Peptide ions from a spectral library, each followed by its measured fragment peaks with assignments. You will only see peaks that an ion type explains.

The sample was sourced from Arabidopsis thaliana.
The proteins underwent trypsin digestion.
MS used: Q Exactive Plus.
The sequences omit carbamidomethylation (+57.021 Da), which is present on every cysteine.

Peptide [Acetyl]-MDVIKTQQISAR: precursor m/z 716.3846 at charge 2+
174.059 17 b1
175.119 32 y1
289.085 50 b2
333.189 14 y3
360.159 40 a3
388.153 86 b3
466.268 39 y8++
522.814 17 y9++
702.394 21 y6
803.435 100 y7
931.530 80 y8
1044.616 50 y9
Match confidence: very strong, 99%